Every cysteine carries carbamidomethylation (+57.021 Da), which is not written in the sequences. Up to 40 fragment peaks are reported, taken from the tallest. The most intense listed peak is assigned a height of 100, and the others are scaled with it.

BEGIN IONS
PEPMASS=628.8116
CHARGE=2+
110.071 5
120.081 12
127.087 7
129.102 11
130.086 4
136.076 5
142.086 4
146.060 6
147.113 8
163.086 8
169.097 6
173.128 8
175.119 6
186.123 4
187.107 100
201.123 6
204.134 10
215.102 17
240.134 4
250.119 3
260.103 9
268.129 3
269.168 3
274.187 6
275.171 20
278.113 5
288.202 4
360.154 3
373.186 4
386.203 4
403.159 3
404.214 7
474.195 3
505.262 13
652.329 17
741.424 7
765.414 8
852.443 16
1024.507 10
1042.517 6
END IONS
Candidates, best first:
- DVW[+3.9949]SLFTEAGK: fairly high
Modified residues: oxidation to kynurenine on W3
Calculated mass: 1255.6085 Da
Precursor mass error: +0.1 ppm
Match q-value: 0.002
Residues whose order the peaks leave open: D1-V2
Peak annotations:
- a2, 187.107
- y3, 275.171
- y6, 652.329
- b2, 215.102
- y8, 852.443
- y5, 505.262
- imm(F), 120.081
- y1-H2O, 129.102
- y2, 204.134
- y9-H2O, 1024.507
- int(W[+3.9949]S-H2O), 260.103
- y7, 765.414
- int(SL-CO), 173.128
- y1, 147.113
- y4, 404.214
- int(SL), 201.123
- y9, 1042.517
- int(W[+3.9949]S), 278.113
- y4-H2O, 386.203
- y1-NH3, 130.086
- y2-H2O, 186.123
- b4-H2O, 474.195
- int(W[+3.9949]S-CO), 250.119

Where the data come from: The study covers Spodoptera frugiperda and Trichoplusia ni. Conditions of this sample: strain: Sf21; material: cells; extract: tryptic peptides, high pH reversed-phase prefractionated; method: MaxQuant Andromeda peak list, HCD FTMS. Digestion enzyme: trypsin. Fragments with a clear isotope pattern were recalculated as singly charged ions.